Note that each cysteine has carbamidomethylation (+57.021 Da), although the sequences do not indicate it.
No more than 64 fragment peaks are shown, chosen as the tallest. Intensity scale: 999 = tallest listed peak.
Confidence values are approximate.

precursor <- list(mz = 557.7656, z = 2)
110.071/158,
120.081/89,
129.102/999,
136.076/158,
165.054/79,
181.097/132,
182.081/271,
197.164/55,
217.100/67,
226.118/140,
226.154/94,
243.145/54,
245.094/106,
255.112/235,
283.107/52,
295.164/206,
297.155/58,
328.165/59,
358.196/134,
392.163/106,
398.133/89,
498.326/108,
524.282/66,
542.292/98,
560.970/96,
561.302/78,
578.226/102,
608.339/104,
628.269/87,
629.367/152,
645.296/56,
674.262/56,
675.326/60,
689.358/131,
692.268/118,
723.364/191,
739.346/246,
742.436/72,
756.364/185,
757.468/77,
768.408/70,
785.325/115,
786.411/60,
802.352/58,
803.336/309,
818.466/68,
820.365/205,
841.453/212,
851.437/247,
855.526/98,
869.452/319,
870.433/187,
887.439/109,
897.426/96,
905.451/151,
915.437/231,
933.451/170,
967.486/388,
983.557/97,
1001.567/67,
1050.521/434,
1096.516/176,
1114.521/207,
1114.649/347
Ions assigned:
y8	967.486
b8-CH4SO	869.452
b7-NH3	803.336
y1	182.081
b8-H2O	915.437
prec	1114.521
y2	295.164
b7	820.365
y6	723.364
y7	870.433
b7-CH4SO	756.364
b8	933.451
imm. Y	136.076
a8	905.451
b2-CH4SO	181.097
b6	692.268
b3	392.163
b2	245.094
y5	608.339
b5	578.226
imm. F	120.081
b6-CH4SO	628.269
a2	217.100
b3-CH4SO	328.165
b7-H2O	802.352
b6-H2O	674.262
Shortlist:
1) M[Oxidation]PFDANKLY | 99%
PTMs: oxidation on M1
Elemental formula: C51H75N11O15S
Calculated mass: 1113.5165 Da
Share of listed intensity explained: 43%
Bond coverage: 8 of 8
Protein: Beta-catenin-like protein 1 (CTNNBL1, Q8WYA6)
Position in protein: 253-261
Measured neutral mass: 1113.517 Da

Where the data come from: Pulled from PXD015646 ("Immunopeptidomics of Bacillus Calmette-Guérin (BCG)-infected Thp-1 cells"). Recorded for this sample: organism: Homo sapiens infected with Mycobacterium bovis BCG; strain: THP-1; material: macrophage-like cells (PMA-differentiated); treatment: infection with BCG-GFP; extract: HLA class I-bound peptides (W6/32 immunoprecipitation); fraction: pooled even HPLC fractions. The peptides under study were measured in the absence of a protease digestion step. The mass spectrometer used for acquisition was Orbitrap Fusion Lumos.